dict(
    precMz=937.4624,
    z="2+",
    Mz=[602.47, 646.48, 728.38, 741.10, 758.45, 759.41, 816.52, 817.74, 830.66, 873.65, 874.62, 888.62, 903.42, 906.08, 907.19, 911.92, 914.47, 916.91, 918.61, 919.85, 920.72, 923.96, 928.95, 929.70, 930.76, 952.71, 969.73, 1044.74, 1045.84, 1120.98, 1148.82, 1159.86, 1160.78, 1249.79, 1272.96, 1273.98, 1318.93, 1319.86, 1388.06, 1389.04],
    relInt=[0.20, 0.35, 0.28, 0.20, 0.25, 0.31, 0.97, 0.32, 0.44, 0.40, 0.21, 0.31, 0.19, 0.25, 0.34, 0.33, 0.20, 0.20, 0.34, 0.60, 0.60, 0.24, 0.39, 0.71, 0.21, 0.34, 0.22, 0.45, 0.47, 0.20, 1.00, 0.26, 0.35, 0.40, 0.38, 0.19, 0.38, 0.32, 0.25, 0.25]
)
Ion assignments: 816.52 is y8 | 929.70 is y9 | 1044.74 is y10 | 830.66 is b8 | 873.65 is y16^2+ | 928.95 is precursor-18^2+ | 1272.96 is y12 | 646.48 is y6 | 759.41 is y7 | 1159.86 is y11 | 1389.04 is y13 iso1 | 1388.06 is y13 | 758.45 is y14^2+ | 930.76 is y9 iso1 | 602.47 is b6 | 1273.98 is y12 iso1
Match: GADDKDIDDLGIATGLER
Probability correct: 99%
Alternative assignments: none found
Molecular formula: C77H128N22O32
From protein: Cytochrome c oxidase subunit Vb (SELMODRAFT_418496, D8S5W6)
Residues: 22-39
Residues whose order the peaks leave open: G1-A2, A13-R18

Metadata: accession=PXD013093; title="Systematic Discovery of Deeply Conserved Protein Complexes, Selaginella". Sample species: Selaginella moellendorffii. Experimental condition: run type: fraction series; material: green tissue; extract: native protein extract, size exclusion chromatography; fraction: SEC fraction 05. The protease here was trypsin. The instrument used was Orbitrap Fusion Lumos. Fragment masses are of low resolution, good to about 0.5 m/z.